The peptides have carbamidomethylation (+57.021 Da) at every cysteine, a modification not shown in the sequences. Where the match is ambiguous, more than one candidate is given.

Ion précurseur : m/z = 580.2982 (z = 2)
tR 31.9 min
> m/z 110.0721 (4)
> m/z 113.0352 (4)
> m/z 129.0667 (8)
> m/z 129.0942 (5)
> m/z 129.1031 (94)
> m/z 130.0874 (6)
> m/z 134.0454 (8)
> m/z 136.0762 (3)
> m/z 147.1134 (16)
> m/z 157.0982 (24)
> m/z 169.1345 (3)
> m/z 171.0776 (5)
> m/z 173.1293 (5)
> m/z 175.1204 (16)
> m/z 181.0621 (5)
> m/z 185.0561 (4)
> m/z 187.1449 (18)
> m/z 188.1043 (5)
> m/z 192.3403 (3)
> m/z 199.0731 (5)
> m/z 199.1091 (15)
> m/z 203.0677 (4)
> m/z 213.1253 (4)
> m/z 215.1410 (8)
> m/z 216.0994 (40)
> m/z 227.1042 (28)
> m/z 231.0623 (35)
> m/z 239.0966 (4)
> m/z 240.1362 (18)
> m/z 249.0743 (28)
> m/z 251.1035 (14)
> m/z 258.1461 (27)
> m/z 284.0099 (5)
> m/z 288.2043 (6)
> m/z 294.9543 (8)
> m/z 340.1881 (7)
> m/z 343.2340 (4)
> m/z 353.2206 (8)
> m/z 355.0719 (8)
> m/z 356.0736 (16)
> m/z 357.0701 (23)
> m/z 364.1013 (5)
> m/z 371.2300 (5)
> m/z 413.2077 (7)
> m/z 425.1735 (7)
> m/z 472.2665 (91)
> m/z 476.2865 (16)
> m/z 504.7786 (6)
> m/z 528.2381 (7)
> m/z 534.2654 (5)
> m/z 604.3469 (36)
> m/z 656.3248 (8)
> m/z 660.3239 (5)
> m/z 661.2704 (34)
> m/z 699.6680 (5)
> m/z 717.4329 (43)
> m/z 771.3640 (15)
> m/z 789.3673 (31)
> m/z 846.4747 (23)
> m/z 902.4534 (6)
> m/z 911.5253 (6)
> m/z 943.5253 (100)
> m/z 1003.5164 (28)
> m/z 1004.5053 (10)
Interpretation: TNPEIQSTLR via the M+1 peak
Est. probability: 0.45
Alternatives: TN(deam)PEIQSTLR (0.40)
The 1 Da shift has two readings: isotope or deamidation.
Organism: Homo sapiens | Measured neutral mass: 1158.582 Da (M+1 peak)
Marked peaks for the leading candidate:
- y1+, 175.1204
- y2+, 288.2043
- y4+, 476.2865
- y5+, 604.3469
- y6+, 717.4329
- y7+, 846.4747
- y8+, 943.5253
- y8++, 472.2665
- b2+, 216.0994
- b2-NH3+, 199.0731
- b4-NH3+, 425.1735
- a2+, 188.1043
- internal PEI, 340.1881
Probable co-eluting peptide: GVTIKPTVDDD/2 at m/z 580.30, with y1+ 134.0454, b2+ 157.0982, y2+ 249.0743, b3+ 258.1461, y3+ 364.1013, b4+ 371.2300, y6+ 661.2704, y7+ 789.3673, y8+ 902.4534, b9+ 911.5253

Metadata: Sample species: Homo sapiens. Cleavage enzyme: trypsin. For these spectra the fragmentation method was HCD.